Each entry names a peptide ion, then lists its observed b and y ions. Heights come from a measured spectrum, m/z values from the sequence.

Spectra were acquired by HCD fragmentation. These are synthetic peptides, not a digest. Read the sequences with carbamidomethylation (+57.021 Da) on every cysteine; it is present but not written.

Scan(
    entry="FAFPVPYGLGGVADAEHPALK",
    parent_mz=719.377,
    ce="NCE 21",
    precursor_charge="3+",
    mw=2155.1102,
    msms=[(219.113,28,"b2"),(366.181,22,"b3"),(428.287,2,"y4"),(463.234,2,"b4"),(476.248,1,"y9^2"),(562.302,6,"b5"),(667.857,1,"y14^2"),(765.425,1,"y7"),(797.915,48,"y16^2"),(847.449,5,"y17^2"),(880.452,2,"y8"),(895.975,100,"y18^2"),(951.489,2,"y9"),(969.510,13,"y19^2"),(1005.028,3,"y20^2")]
)

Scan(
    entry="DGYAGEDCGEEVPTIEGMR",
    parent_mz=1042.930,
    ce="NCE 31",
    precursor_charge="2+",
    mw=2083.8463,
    msms=[(175.119,10,"y1"),(336.119,14,"b3"),(363.181,16,"y3"),(407.156,4,"b4"),(492.223,14,"y4"),(605.308,4,"y5"),(706.355,5,"y6"),(803.408,100,"y7"),(902.476,21,"y8"),(1031.519,18,"y9"),(1160.562,5,"y10"),(1217.583,27,"y11"),(1377.614,16,"y12"),(1492.641,21,"y13"),(1621.683,5,"y14"),(1678.705,16,"y15"),(1749.742,7,"y16")]
)

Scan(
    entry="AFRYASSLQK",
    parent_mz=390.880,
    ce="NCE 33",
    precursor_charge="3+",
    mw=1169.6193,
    msms=[(147.113,68,"y1"),(188.111,11,"b3^2"),(194.631,2,"y3^2"),(219.113,11,"b2"),(238.147,3,"y4^2"),(275.171,61,"y2"),(375.214,100,"b3"),(388.255,52,"y3"),(475.287,73,"y4"),(476.764,29,"y8^2"),(538.277,71,"b4"),(550.298,52,"y9^2"),(562.320,85,"y5"),(609.314,53,"b5"),(633.357,11,"y6"),(696.346,17,"b6"),(783.378,18,"b7"),(796.420,9,"y7"),(896.462,2,"b8")]
)

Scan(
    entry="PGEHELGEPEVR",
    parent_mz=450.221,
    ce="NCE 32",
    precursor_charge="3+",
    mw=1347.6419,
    msms=[(155.081,9,"b2"),(175.119,17,"y1"),(211.095,7,"b4^2"),(250.645,47,"y4^2"),(274.187,44,"y2"),(275.616,31,"b5^2"),(284.124,4,"b3"),(332.158,12,"b6^2"),(360.669,10,"b7^2"),(403.230,16,"y3"),(421.183,20,"b4"),(425.190,13,"b8^2"),(473.717,3,"b9^2"),(500.283,100,"y4"),(533.270,7,"y9^2"),(550.226,31,"b5"),(626.302,8,"y11^2"),(629.325,7,"y5"),(663.310,5,"b6"),(686.347,48,"y6"),(720.331,14,"b7"),(799.431,13,"y7"),(849.374,6,"b8"),(928.473,6,"y8")]
)

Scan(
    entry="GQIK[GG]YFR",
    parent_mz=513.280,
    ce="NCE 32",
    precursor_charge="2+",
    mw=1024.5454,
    msms=[(175.119,19,"y1"),(186.087,80,"b2"),(299.171,5,"b3"),(322.187,23,"y2"),(364.198,3,"y4^2"),(420.740,18,"y5^2"),(484.769,7,"y6^2"),(485.251,70,"y3"),(541.309,2,"b4"),(727.389,100,"y4"),(840.473,90,"y5")]
)

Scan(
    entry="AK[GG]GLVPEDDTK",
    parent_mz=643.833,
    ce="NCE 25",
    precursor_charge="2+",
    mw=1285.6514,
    msms=[(147.113,2,"y1"),(248.160,10,"y2"),(314.182,25,"b2"),(363.187,3,"y3"),(371.204,4,"b3"),(478.214,3,"y4"),(484.288,11,"b4"),(583.356,52,"b5"),(607.257,1,"y5"),(608.314,13,"y10^2"),(704.310,100,"y6"),(803.378,26,"y7"),(809.452,1,"b7"),(916.462,9,"y8"),(924.479,1,"b8"),(973.484,84,"y9"),(1039.505,6,"b9"),(1140.553,1,"b10")]
)

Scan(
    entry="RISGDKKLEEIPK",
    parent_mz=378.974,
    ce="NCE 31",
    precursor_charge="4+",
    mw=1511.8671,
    msms=[(122.586,4,"y2^2"),(147.113,54,"y1"),(244.166,100,"y2"),(270.192,9,"b2"),(343.201,5,"b9^3"),(357.224,6,"b3"),(364.713,3,"y6^2"),(386.216,8,"b10^3"),(393.235,12,"b7^2"),(414.246,5,"b4"),(423.910,3,"b11^3"),(428.761,3,"y7^2"),(449.777,9,"b8^2"),(456.261,3,"b12^3"),(486.292,4,"y4"),(514.298,13,"b9^2"),(529.273,35,"b5"),(578.820,85,"b10^2"),(635.362,21,"b11^2"),(785.463,5,"b7")]
)

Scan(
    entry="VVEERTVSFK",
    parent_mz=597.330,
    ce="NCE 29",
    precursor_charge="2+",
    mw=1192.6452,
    msms=[(147.113,68,"y1"),(199.144,38,"b2"),(294.181,34,"y2"),(381.213,32,"y3"),(433.740,19,"y7^2"),(498.261,18,"y8^2"),(547.796,54,"y9^2"),(613.330,9,"b5"),(714.378,8,"b6"),(737.430,9,"y6"),(813.446,37,"b7"),(866.473,27,"y7"),(900.479,56,"b8"),(995.516,100,"y8"),(1047.547,62,"b9"),(1094.584,29,"y9")]
)

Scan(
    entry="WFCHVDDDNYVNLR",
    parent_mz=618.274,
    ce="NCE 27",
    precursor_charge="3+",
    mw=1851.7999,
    msms=[(175.119,9,"y1"),(251.161,3,"y4^2"),(288.203,7,"y2"),(332.692,6,"y5^2"),(334.155,4,"b2"),(389.714,1,"y6^2"),(402.246,77,"y3"),(480.687,2,"b7^2"),(494.186,2,"b3"),(501.314,100,"y4"),(538.201,8,"b8^2"),(595.222,11,"b9^2"),(631.245,5,"b4"),(664.378,34,"y5"),(676.754,4,"b10^2"),(680.318,8,"y11^2"),(730.313,3,"b5"),(760.333,14,"y12^2"),(778.421,13,"y6"),(833.868,16,"y13^2"),(845.340,3,"b6"),(893.448,4,"y7"),(960.367,2,"b7"),(1008.474,4,"y8"),(1075.394,7,"b8"),(1123.501,8,"y9"),(1189.437,16,"b9"),(1222.570,3,"y10"),(1352.500,2,"b10")]
)

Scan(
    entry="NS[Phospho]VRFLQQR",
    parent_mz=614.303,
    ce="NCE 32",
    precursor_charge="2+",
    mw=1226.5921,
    msms=[(175.119,59,"y1"),(303.178,9,"y2"),(424.248,30,"y6^2"),(431.236,17,"y3"),(473.783,100,"y7^2"),(544.320,37,"y4"),(691.389,52,"y5")]
)

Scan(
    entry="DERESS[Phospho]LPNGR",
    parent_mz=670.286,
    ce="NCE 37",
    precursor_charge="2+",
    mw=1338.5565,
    msms=[(175.119,40,"y1"),(232.140,16,"y2"),(245.077,21,"b2"),(401.178,20,"b3"),(443.236,100,"y4"),(530.221,18,"b4"),(548.251,9,"y9^2"),(556.320,47,"y5")]
)

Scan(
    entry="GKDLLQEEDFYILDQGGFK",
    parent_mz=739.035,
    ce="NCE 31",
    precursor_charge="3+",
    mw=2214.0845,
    msms=[(147.113,5,"y1"),(186.124,7,"b2"),(294.181,5,"y2"),(301.151,4,"b3"),(351.203,6,"y3"),(382.701,3,"y7^2"),(408.224,16,"y4"),(414.235,6,"b4"),(439.243,3,"y8^2"),(520.774,1,"y9^2"),(527.319,11,"b5"),(536.283,25,"y5"),(588.283,1,"b10^2"),(651.310,63,"y6"),(655.377,7,"b6"),(669.814,2,"b11^2"),(764.394,100,"y7"),(784.420,4,"b7"),(877.478,49,"y8"),(913.463,2,"b8"),(1028.490,10,"b9"),(1040.541,16,"y9"),(1175.558,13,"b10"),(1187.609,2,"y10"),(1302.636,2,"y11"),(1338.621,14,"b11"),(1451.705,2,"b12")]
)

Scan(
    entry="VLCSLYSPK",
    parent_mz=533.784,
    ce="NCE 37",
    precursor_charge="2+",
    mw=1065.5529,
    msms=[(147.113,19,"y1"),(213.160,28,"b2"),(244.166,100,"y2"),(331.198,75,"y3"),(373.190,4,"b3"),(427.707,6,"y7^2"),(494.261,30,"y4"),(607.345,17,"y5"),(694.377,52,"y6"),(854.408,80,"y7"),(967.492,14,"y8")]
)

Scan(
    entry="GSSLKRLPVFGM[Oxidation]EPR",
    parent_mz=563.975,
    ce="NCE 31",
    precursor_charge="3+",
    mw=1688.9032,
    msms=[(145.061,10,"b2"),(175.119,5,"y1"),(232.093,3,"b3"),(272.172,100,"y2"),(315.190,8,"b6^2"),(371.732,8,"b7^2"),(376.673,10,"y6^2"),(401.214,5,"y3"),(420.259,5,"b8^2"),(469.793,21,"b9^2"),(474.734,5,"y8^2"),(548.250,8,"y4"),(571.838,5,"b11^2"),(605.271,33,"y5"),(609.327,13,"y10^2"),(629.373,5,"b6"),(645.355,5,"b12^2"),(673.374,36,"y11^2"),(709.877,23,"b13^2"),(729.916,18,"y12^2"),(742.457,13,"b7"),(752.340,44,"y6"),(773.432,23,"y13^2"),(851.408,5,"y7"),(938.578,8,"b9"),(948.461,5,"y8")]
)